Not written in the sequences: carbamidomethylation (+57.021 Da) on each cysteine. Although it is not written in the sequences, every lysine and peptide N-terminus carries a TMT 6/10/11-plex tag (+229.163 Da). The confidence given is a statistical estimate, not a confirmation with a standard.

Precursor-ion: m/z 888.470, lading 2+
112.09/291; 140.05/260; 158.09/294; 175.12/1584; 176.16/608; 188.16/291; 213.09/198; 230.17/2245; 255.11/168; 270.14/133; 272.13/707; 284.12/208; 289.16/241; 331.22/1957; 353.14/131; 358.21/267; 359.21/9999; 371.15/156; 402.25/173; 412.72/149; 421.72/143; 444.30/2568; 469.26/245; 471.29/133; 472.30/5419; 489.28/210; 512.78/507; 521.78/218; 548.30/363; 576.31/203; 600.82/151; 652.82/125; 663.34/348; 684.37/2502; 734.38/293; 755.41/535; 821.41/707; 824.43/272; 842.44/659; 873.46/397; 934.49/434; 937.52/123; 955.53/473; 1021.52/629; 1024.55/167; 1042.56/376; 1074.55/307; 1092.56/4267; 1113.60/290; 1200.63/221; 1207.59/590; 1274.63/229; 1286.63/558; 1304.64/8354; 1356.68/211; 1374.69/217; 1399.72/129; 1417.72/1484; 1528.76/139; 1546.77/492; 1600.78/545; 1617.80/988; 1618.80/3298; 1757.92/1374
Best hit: EIPDASLSASSSINR (confidence 0.99)
PTMs: only the fixed ones | Monoisotopic mass: 1774.9264 Da | Explained intensity: 82% | Source protein: F5/8 type C domain-containing protein (NEMVEDRAFT_v1g86962, A7RMG0) | Protein's organism: Nematostella vectensis | Order not shown by the fragments: none
Peak labels: 112.09 is imm(R-NH3), 158.09 is y1-NH3, 175.12 is y1, 213.09 is PD internal, 230.17 is cleaved tag, 272.13 is y2-NH3, 284.12 is PDA internal, 289.16 is y2, 331.22 is a1, 359.21 is b1, 371.15 is PDAS internal, 402.25 is y3, 444.30 is a2, 472.30 is b2, 489.28 is y4, 576.31 is y5, 652.82 is y13 2+, 663.34 is y6, 684.37 is b4, 734.38 is y7, 755.41 is b5, 821.41 is y8, 824.43 is b6-H2O, 842.44 is b6, 934.49 is y9, 937.52 is b7-H2O, 955.53 is b7, 1021.52 is y10, 1024.55 is b8-H2O, 1042.56 is b8, 1074.55 is y11-H2O, 1092.56 is y11, 1113.60 is b9, 1200.63 is b10, 1207.59 is y12, 1286.63 is y13-H2O, 1304.64 is y13, 1356.68 is b12-H2O, 1374.69 is b12, 1399.72 is y14-H2O, 1417.72 is y14

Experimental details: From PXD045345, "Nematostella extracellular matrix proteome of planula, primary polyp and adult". The sample was sourced from Nematostella vectensis. Conditions of this sample: material: decellularized mesoglea (extracellular matrix). enzyme=trypsin. Recorded on Q Exactive.